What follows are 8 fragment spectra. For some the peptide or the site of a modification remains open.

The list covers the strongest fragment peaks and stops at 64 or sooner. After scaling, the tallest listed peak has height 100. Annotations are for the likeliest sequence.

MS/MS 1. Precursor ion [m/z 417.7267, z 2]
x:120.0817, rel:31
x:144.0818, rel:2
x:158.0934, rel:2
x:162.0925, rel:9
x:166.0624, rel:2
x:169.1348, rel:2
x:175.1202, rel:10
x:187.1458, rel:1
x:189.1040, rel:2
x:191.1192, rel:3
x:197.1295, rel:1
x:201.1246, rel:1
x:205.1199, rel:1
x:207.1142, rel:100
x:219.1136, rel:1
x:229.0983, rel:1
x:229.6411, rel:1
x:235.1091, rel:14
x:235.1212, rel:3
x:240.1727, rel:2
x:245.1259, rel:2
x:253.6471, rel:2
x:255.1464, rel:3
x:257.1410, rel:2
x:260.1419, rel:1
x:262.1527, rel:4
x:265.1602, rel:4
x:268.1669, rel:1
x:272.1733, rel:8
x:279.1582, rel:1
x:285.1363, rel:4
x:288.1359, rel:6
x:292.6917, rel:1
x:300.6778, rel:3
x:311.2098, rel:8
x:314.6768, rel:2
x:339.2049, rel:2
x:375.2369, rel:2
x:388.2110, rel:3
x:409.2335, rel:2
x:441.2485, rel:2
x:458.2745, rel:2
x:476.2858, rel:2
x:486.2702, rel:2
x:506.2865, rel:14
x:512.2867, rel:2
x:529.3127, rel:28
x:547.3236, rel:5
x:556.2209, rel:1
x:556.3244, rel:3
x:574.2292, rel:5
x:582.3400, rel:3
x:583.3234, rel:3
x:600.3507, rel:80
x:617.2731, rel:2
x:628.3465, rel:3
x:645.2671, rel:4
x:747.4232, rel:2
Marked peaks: nothing assigned
What it could be: unassigned

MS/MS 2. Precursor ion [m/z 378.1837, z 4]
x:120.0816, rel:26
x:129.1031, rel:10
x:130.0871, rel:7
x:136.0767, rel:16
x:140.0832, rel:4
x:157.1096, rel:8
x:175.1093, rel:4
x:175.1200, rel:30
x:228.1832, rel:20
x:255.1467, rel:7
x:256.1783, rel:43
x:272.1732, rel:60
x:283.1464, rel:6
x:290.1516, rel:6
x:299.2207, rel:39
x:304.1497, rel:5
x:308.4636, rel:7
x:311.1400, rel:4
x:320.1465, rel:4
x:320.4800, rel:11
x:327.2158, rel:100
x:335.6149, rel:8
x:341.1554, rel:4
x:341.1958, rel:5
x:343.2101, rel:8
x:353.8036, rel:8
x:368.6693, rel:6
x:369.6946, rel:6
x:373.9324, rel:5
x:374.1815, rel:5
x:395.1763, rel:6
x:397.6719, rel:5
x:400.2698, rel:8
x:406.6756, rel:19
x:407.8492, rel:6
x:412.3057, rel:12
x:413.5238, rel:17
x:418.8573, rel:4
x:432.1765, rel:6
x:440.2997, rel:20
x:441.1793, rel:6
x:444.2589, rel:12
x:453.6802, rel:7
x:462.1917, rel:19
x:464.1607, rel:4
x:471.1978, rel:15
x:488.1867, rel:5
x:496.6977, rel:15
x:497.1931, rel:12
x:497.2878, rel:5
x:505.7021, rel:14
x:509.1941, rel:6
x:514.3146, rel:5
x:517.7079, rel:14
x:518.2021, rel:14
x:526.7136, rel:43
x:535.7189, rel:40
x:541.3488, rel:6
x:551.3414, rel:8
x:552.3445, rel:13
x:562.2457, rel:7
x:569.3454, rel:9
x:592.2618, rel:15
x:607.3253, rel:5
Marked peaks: 175.1200: y1 | 272.1732: y2 | 400.2698: y3 | 514.3146: y4 | 341.1554: y5++ | 406.6756: y6++ | 471.1978: y7++ | 535.7189: y8++ | 592.2618: y9++ | 395.1763: y9+++ | 418.8573: y10+++ | 256.1783: b2 | 327.2158: b3 | 440.2997: b4 | 569.3454: b5 | 413.5238: b10+++ | 157.1096: y1-H2O | 255.1467: y2-NH3 | 497.2878: y4-NH3 | 397.6719: y6-H2O++ | 462.1917: y7-H2O++ | 526.7136: y8-H2O++ | 120.0816: b2-NH3++ | 228.1832: a2 | 299.2207: a3 | 412.3057: a4 | 541.3488: a5 | 373.9324: precursor-NH3++++ | 374.1815: precursor-NH3++++ 13C
What it could be: {"RVALEEMENKPR + a calcium ion in place of two protons (+37.947 Da) (site open)": 0.90}

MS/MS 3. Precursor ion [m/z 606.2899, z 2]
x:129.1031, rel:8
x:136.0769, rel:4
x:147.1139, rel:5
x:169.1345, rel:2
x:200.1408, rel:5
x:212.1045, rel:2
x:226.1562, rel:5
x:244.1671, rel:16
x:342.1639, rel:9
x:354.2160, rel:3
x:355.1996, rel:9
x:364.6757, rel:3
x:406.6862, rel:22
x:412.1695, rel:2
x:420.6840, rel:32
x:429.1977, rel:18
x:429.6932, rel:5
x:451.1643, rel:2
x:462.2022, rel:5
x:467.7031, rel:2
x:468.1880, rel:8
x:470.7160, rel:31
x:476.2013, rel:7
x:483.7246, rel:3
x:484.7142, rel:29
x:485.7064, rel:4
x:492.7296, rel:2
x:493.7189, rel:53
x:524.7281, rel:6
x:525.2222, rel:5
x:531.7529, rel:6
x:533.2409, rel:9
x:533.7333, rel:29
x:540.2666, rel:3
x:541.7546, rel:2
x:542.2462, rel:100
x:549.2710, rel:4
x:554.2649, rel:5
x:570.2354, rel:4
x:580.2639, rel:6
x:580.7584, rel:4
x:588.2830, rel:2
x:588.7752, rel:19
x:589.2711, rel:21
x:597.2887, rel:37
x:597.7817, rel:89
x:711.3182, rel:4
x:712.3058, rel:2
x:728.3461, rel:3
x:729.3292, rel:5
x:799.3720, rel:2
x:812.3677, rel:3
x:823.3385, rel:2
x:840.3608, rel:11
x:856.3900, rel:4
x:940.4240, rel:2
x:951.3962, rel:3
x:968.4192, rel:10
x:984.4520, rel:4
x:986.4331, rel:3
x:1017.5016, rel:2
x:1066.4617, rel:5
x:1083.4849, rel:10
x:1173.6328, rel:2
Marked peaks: 147.1139: y1 | 244.1671: y2 | 799.3720: y6 | 856.3900: y7 | 984.4520: y8 | 492.7296: y8++ | 549.2710: y9++ | 840.3608: b7 | 968.4192: b8 | 129.1031: y1-H2O | 226.1562: y2-H2O | 354.2160: y3-H2O | 355.1996: y3-NH3 | 483.7246: y8-H2O++ | 540.2666: y9-H2O++ | 823.3385: b7-NH3 | 951.3962: b8-NH3 | 200.1408: a2 | 812.3677: a7 | 940.4240: a8 | 597.2887: precursor-H2O++ | 597.7817: precursor-NH3++
What it could be: {"NLQGFLEQPK + a calcium ion in place of two protons (+37.947 Da) (site open)": 0.75}

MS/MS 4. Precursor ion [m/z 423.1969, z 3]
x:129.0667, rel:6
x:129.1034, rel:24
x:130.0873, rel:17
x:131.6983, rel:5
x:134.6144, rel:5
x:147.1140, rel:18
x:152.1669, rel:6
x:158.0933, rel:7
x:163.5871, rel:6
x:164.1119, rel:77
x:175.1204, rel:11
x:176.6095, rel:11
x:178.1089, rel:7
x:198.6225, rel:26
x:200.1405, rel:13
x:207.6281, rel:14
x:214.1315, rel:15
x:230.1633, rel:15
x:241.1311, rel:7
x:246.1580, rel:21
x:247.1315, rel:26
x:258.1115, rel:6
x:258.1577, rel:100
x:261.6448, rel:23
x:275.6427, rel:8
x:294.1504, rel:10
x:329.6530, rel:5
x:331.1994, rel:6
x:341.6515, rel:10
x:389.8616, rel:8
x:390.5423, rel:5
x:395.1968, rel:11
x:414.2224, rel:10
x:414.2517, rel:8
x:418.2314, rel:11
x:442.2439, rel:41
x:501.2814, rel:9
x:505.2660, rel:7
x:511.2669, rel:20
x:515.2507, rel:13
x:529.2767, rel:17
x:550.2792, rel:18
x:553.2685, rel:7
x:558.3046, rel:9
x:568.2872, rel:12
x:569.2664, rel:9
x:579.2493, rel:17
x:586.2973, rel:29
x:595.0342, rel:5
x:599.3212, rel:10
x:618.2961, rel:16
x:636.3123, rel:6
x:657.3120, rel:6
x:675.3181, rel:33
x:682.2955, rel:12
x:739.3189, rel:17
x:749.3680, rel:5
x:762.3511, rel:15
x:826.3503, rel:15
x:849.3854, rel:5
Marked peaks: 147.1140: y1 | 294.1504: y2 | 395.1968: y3 | 682.2955: y6 | 341.6515: y6++ | 739.3189: y7 | 826.3503: y8 | 258.1577: b2 | 178.1089: b3++ | 442.2439: b4 | 529.2767: b5 | 586.2973: b6 | 129.1034: y1-H2O | 130.0873: y1-NH3 | 331.1994: y3-CH4SO | 618.2961: y6-CH4SO | 675.3181: y7-CH4SO | 762.3511: y8-CH4SO | 849.3854: y9-CH4SO | 241.1311: b2-NH3 | 511.2669: b5-H2O | 568.2872: b6-H2O | 569.2664: b6-NH3 | 230.1633: a2 | 414.2517: a4 | 501.2814: a5 | 558.3046: a6 | 258.1115: SS[Dehydrated]T internal
What it could be: {"RTPSSGMSS[Dehydrated]TM[Oxidation]K": 0.40, "RTPSSGMS[Dehydrated]STM[Oxidation]K": 0.35, "RTPSSGMSST[Dehydrated]M[Oxidation]K": 0.15}

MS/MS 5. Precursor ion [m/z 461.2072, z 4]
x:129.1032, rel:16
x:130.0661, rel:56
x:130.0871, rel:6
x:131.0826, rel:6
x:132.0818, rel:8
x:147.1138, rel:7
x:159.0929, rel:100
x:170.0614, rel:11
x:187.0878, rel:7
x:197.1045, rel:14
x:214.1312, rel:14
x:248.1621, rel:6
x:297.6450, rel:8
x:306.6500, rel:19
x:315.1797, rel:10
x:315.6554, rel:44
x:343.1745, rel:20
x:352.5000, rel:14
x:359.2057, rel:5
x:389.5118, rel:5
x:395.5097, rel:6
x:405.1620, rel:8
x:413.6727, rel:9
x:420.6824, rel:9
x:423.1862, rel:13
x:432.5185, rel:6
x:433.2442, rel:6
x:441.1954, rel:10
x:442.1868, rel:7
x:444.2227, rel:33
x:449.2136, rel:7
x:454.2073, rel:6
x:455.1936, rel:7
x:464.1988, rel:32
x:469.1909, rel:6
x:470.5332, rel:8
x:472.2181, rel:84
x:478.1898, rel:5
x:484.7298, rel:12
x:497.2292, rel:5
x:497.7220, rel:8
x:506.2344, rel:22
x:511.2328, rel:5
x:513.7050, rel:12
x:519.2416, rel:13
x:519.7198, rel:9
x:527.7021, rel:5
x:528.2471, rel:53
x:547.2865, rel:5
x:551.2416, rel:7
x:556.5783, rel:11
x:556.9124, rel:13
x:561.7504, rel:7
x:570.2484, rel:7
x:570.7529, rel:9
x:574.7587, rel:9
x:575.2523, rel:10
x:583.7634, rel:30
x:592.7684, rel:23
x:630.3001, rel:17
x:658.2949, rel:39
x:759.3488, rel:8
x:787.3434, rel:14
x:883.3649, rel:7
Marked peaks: nothing assigned
What it could be: no peptide assigned

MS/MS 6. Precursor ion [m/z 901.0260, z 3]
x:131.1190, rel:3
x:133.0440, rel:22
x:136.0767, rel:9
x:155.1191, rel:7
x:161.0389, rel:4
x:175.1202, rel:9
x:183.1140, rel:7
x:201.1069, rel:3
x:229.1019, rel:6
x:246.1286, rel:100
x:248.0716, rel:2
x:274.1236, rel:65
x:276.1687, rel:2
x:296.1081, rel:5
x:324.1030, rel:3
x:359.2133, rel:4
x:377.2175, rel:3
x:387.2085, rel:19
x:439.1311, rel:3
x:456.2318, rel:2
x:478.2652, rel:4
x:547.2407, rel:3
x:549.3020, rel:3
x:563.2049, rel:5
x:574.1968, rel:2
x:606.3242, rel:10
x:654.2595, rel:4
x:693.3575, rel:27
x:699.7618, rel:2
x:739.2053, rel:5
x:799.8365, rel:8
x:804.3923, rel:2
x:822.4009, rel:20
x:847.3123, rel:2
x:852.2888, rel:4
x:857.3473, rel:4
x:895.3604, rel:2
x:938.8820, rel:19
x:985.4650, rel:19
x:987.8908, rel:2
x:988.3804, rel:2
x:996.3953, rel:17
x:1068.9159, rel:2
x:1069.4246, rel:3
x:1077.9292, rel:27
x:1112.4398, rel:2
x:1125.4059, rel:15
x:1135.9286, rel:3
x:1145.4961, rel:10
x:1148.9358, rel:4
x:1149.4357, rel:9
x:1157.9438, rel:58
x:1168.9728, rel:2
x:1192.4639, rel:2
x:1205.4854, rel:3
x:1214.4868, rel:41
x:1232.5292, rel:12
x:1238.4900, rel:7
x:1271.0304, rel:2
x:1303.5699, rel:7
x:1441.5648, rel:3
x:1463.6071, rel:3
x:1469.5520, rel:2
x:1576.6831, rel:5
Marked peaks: 175.1202: y1 | 276.1687: y2 | 377.2175: y3 | 478.2652: y4 | 549.3020: y5 | 606.3242: y6 | 693.3575: y7 | 822.4009: y8 | 985.4650: y9 | 1145.4961: y10 | 1232.5292: y11 | 1303.5699: y12 | 1463.6071: y13 | 1576.6831: y14 | 857.3473: y15++ | 938.8820: y16++ | 996.3953: y17++ | 1077.9292: y18++ | 1157.9438: y19++ | 1214.4868: y20++ | 1271.0304: y21++ | 274.1236: b2 | 387.2085: b3 | 547.2407: b4 | 1125.4059: b8 | 1238.4900: b9 | 1469.5520: b11 | 804.3923: y8-H2O | 987.8908: y17-NH3++ | 1068.9159: y18-H2O++ | 1069.4246: y18-NH3++ | 1148.9358: y19-H2O++ | 1149.4357: y19-NH3++ | 1205.4854: y20-H2O++ | 133.0440: a1 | 246.1286: a2 | 359.2133: a3 | 1441.5648: a11 | 895.3604: precursor-NH3+++ | 248.0716: SC[Carbamidomethyl] internal | 296.1081: C[Carbamidomethyl]Y-CO internal | 324.1030: C[Carbamidomethyl]Y internal | 439.1311: C[Carbamidomethyl]YD internal | 574.1968: YD[Cation:Na]LC[Carbamidomethyl] internal | 136.0767: imm Y
What it could be: {"C[Carbamidomethyl]LIC[Carbamidomethyl]YDYDLC[Carbamidomethyl]ASC[Carbamidomethyl]YESGATTTR + a sodium ion in place of a proton (+21.982 Da) (site open)": 0.90}

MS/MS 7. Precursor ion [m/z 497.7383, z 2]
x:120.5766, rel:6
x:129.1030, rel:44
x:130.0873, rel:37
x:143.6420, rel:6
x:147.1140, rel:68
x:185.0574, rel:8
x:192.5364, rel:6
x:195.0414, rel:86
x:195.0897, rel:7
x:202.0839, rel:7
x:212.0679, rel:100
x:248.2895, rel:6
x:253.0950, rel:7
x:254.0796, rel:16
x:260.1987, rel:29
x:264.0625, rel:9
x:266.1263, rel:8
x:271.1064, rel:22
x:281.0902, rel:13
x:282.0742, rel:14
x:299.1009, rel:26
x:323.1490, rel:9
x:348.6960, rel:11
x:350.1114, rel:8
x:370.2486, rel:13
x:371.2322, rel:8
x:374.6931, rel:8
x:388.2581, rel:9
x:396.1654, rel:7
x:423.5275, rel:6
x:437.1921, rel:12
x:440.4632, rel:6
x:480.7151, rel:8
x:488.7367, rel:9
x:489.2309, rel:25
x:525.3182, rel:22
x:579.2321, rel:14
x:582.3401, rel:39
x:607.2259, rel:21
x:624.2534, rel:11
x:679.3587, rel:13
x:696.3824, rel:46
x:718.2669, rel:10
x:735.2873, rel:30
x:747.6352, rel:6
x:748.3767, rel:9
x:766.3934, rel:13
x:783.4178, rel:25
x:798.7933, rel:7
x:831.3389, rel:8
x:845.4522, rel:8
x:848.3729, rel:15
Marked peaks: 147.1140: y1 | 260.1987: y2 | 388.2581: y3 | 525.3182: y4 | 582.3401: y5 | 696.3824: y6 | 348.6960: y6++ | 783.4178: y7 | 212.0679: b2 | 299.1009: b3 | 607.2259: b6 | 735.2873: b7 | 848.3729: b8 | 129.1030: y1-H2O | 130.0873: y1-NH3 | 370.2486: y3-H2O | 371.2322: y3-NH3 | 679.3587: y6-NH3 | 766.3934: y7-NH3 | 195.0414: b2-NH3 | 281.0902: b3-H2O | 282.0742: b3-NH3 | 831.3389: b8-NH3 | 271.1064: a3 | 579.2321: a6 | 488.7367: precursor-H2O++ | 489.2309: precursor-NH3++ | 195.0897: GH internal | 202.0839: NS internal | 266.1263: HQ internal | 323.1490: GHQ internal | 396.1654: SNGH internal | 437.1921: NGHQ internal
What it could be: {"N[Ammonia-loss]NSNGHQLK": 0.35, "NN[Ammonia-loss]SNGHQLK": 0.35}

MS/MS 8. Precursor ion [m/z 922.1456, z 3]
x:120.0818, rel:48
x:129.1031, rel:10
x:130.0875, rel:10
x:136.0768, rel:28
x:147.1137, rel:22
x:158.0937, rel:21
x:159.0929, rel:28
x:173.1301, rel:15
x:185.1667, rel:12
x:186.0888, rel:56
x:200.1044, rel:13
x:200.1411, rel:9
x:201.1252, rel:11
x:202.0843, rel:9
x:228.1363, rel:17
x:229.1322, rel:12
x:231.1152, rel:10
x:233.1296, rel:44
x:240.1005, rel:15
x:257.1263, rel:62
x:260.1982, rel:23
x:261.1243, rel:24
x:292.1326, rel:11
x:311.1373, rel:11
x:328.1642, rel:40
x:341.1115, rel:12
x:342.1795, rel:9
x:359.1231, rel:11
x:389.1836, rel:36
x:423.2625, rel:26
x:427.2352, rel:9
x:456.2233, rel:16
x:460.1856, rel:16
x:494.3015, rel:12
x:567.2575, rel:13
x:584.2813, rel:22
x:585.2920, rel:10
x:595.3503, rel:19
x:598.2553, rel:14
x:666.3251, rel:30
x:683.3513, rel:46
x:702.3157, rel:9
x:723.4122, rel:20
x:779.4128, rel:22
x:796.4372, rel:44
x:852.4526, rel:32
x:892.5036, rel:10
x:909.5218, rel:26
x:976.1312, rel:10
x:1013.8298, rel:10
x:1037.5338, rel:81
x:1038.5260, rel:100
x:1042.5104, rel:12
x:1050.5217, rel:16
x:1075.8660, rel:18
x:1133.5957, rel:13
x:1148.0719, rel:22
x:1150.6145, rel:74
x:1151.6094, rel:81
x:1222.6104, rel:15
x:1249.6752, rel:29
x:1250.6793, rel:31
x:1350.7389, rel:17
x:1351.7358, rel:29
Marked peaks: 147.1137: y1 | 260.1982: y2 | 423.2625: y3 | 494.3015: y4 | 595.3503: y5 | 723.4122: y6 | 852.4526: y7 | 1037.5338: y9 | 1150.6145: y10 | 1350.7389: y12 | 186.0888: b2 | 257.1263: b3 | 328.1642: b4 | 456.2233: b5 | 584.2813: b6 | 683.3513: b7 | 796.4372: b8 | 909.5218: b9 | 129.1031: y1-H2O | 130.0875: y1-NH3 | 1133.5957: y10-NH3 | 240.1005: b3-NH3 | 311.1373: b4-NH3 | 567.2575: b6-NH3 | 666.3251: b7-NH3 | 779.4128: b8-NH3 | 892.5036: b9-NH3 | 158.0937: a2 | 229.1322: a3 | 173.1301: TV-CO internal | 200.1044: AQ internal | 200.1411: QV-CO internal | 201.1252: TV internal | 228.1363: QV internal | 341.1115: ENN[Deamidated]-H2O internal | 342.1795: AAAQ internal | 359.1231: ENN[Deamidated] internal | 427.2352: AQQV internal | 120.0818: imm F | 136.0768: imm Y | 1151.6094: y10 13C
What it could be: {"NAAAQQVLLENN[Deamidated]FTVINAEQTAYLK": 0.35, "NAAAQQVLLEN[Deamidated]NFTVINAEQTAYLK": 0.35, "NAAAQQVLLENNFTVINAEQTAYLK at M+1": 0.25}

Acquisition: Proteolytic enzyme: trypsin. MS/MS on Orbitrap Exploris 480, fragmentation by HCD.